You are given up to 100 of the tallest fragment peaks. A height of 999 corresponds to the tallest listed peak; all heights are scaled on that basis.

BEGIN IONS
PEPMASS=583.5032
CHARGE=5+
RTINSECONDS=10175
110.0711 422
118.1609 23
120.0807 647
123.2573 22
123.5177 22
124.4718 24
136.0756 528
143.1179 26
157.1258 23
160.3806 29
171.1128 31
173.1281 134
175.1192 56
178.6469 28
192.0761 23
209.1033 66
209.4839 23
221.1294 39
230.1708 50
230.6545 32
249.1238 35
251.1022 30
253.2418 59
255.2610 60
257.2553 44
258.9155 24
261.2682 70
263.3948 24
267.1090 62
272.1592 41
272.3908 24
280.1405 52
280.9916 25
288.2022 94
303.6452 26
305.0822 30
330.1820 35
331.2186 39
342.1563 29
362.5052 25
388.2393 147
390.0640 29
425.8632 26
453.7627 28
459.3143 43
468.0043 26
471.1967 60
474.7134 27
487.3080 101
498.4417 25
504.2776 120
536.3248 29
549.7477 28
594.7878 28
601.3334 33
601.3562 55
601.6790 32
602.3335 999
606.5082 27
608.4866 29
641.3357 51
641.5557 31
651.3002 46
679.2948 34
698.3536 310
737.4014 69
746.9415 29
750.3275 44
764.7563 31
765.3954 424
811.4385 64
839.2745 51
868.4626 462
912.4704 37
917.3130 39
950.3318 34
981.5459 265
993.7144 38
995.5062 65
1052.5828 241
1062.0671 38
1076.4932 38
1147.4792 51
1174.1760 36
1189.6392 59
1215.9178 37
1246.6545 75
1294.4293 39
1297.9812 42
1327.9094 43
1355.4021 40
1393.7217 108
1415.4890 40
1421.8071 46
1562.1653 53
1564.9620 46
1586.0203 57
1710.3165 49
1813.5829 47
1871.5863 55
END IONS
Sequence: [TMT6plex]-TGVDYFTVAAHEFGHALGLGHSEIR (very high, 99%)
Modified residues: a TMT 6/10/11-plex tag on the N-terminus
Precursor error: +0.8 ppm
Intensity explained: 71%
Bond coverage: 18 of 24
From protein: Matrix metalloproteinase-14 (Membrane-inserted) (MGAL_10B064187, A0A8B6GWE8)
Location: 204-228
Protein's organism: Mytilus galloprovincialis
Observed mass: 2912.480 Da
Marked peaks: Imm-H = 110.0711, Imm-F = 120.0807, Imm-Y = 136.0756, VA-CO internal = 143.1179, VA internal = 171.1128, y1 = 175.1192, AH internal = 209.1033, FT-CO internal = 221.1294, intact tag = 230.1708, FT internal = 249.1238, HE internal = 267.1090, TVA internal = 272.1592, AAH internal = 280.1405, y2 = 288.2022, b1 = 331.2186, FGH internal = 342.1563, b2 = 388.2393, a3 = 459.3143, HEFG internal = 471.1967, b3 = 487.3080, y4 = 504.2776, b4 = 602.3335, y5 = 641.3357, y6 = 698.3536, a5 = 737.4014, b5 = 765.3954, y7 = 811.4385, y8 = 868.4626, b6 = 912.4704, y9 = 981.5459, b7-H2O = 995.5062, y10 = 1052.5828, y11 = 1189.6392, y12 = 1246.6545, y13 = 1393.7217

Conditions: Taxon: Mytilus galloprovincialis. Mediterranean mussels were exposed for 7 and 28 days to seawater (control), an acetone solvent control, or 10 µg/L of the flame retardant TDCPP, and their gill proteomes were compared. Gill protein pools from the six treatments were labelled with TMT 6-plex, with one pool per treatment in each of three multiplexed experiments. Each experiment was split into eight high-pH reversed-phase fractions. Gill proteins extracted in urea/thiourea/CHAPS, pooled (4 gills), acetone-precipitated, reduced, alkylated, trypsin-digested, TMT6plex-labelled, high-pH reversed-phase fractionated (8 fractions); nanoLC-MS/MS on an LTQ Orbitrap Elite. Sample conditions: run type: fraction series; material: gills; mixed conditions: control, solvent control (acetone) and TDCPP 10 µg/L at 7 and 28 days; extract: high pH reversed-phase peptide fraction; fraction: fraction 7. Proteolysis: trypsin. Analysis was carried out on LTQ Orbitrap Elite.